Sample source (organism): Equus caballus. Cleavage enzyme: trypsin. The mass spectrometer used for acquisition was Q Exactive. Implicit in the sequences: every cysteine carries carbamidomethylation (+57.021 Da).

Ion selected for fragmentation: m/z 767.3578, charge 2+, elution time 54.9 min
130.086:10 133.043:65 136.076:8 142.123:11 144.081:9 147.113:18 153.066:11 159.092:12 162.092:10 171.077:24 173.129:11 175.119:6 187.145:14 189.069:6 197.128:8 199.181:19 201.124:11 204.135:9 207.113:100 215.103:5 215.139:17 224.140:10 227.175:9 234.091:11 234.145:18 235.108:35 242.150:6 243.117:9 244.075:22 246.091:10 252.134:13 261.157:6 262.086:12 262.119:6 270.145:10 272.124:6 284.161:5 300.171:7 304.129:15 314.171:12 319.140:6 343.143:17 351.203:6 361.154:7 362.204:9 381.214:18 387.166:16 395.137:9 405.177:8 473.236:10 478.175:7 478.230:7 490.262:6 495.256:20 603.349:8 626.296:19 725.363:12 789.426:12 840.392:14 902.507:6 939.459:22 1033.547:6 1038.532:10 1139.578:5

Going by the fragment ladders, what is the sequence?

The 2+ precursor ion, m/z 767.3578, has neutral mass 1532.701 Da.

y series | from C-terminus | start H2O + H+ (19.018):
y1 147.113: +128.095 = K
y2 234.145: +87.032 = S
y3 381.214: +147.069 = F
y4 495.256: +114.042 = N
y5 626.296: +131.040 = M
y6 725.363: +99.067 = V
y7 840.392: +115.029 = D
y8 939.459: +99.067 = V
y9 1038.532: +99.073 = V
y10 1139.578: +101.046 = T
What remains between the final y ion and the whole peptide (MH+)? 394.13 = a gap (residues unknown)

b series from the N-terminal end, starting value H+ (1.007):
b2 235.108: +234.101 = a mass that would fit A + Y, or F + S, or H + P
b3 395.137: +160.029 = C(+57.02)

Reading, N- to C-terminus: {234.101}CTVVDVMNFSK (unresolved stretches are given as masses).

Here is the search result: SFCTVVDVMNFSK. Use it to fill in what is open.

234.101: SF, 234.100 by calculation
The whole peptide comes to 1532.700 Da, against 1532.701 measured.

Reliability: 99%
Interpreted peaks:
130.09 → y1-17
133.04 → imm(C(cam))
147.11 → y1
207.11 → a2
234.15 → y2
235.11 → b2
314.17 → internal VVD
343.14 → internal CTV-18
361.15 → internal CTV
381.21 → y3
395.14 → b3
478.18 → b4-18
478.23 → y4-17
495.26 → y4
626.30 → y5
725.36 → y6
840.39 → y7
939.46 → y8
1038.53 → y9
1139.58 → y10